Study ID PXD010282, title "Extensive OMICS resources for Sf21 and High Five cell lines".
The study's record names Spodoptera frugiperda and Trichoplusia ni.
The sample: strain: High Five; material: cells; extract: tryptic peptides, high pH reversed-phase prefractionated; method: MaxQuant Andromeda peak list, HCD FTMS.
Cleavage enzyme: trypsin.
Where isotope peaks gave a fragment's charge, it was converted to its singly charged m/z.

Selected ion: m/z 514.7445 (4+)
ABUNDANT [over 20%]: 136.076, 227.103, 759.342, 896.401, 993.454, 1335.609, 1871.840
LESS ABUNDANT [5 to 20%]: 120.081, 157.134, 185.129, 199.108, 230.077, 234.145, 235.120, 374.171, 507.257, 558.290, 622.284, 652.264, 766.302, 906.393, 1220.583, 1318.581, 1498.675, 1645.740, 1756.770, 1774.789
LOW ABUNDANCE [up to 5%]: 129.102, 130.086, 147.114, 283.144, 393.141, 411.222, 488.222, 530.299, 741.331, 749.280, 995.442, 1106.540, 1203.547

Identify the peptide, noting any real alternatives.
* IAPEFYDNLPHHDSWSK (99%)

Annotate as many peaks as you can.
mz,ion
147.114,y1
234.145,y2
507.257,y4
622.284,y5
759.342,y6
896.401,y7
993.454,y8
1106.540,y9
1220.583,y10
1335.609,y11
1498.675,y12
1645.740,y13
1774.789,y14
1871.840,y15
185.129,b2
411.222,b4
558.290,b5
129.102,y1-H2O
130.086,y1-NH3
741.331,y6-H2O
488.222,y8-H2O 2+
1203.547,y10-NH3
1318.581,y11-NH3
1756.770,y14-H2O
157.134,a2
530.299,a5
199.108,PE-CO internal
227.103,PE internal
230.077,DN internal
235.120,PH internal
374.171,PEF internal
393.141,YDN internal
652.264,PEFYD internal
766.302,PEFYDN internal
120.081,imm. F
136.076,imm. Y

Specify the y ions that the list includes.
y1, y2, y4, y5, y6, y7, y8, y9, y10, y11, y12, y13, y14 and y15.